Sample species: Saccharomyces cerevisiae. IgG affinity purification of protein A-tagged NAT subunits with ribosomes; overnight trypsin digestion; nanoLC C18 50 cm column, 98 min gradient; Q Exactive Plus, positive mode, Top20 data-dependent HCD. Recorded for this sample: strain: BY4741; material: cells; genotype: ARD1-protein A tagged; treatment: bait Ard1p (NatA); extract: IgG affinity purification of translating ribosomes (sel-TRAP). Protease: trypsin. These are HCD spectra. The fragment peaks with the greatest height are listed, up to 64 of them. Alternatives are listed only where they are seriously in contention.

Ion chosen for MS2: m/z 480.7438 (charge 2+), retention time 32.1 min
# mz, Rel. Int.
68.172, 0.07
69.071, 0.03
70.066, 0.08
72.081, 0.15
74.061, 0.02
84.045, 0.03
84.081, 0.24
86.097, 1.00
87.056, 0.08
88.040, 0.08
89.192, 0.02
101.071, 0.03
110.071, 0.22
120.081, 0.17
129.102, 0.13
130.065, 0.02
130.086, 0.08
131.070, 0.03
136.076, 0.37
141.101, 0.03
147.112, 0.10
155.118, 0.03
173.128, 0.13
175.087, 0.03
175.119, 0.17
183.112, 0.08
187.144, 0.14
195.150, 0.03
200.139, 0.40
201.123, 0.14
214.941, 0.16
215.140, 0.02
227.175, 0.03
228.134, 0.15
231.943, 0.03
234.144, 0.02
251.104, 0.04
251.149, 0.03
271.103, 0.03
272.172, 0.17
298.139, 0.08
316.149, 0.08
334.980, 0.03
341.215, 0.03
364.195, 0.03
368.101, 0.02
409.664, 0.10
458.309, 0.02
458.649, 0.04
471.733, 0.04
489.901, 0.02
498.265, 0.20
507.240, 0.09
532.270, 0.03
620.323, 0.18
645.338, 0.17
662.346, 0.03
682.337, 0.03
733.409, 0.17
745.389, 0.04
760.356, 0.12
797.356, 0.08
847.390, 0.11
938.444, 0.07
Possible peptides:
1) ISDFPEPR (prob. 0.99)
Modifications: none
Calculated mass: 959.4712 Da
Share of listed intensity explained: 43%
Bond coverage: 6 of 7
Neutral mass: 959.473 Da
Matched peaks:
y1 +R: 175.119
y2 +P: 272.172
y4 +PE: 498.265
y5 +F: 645.338
y6 +D: 760.356
y7 +S: 847.390
b2 +IS: 201.123
b3 +D: 316.149
b2-H2O: 183.112
b3-H2O: 298.139
a2: 173.128
precursor-H2O^2+: 471.733
imm P: 70.066
imm E-H2O: 84.045
imm L/I: 86.097
imm D: 88.040
imm F: 120.081
Looks chimeric with: NLILSDASK/2 at m/z 480.77, with y1 147.112, b2 228.134, y2 234.144, b3 341.215, y5 507.240, y6 620.323, y7 733.409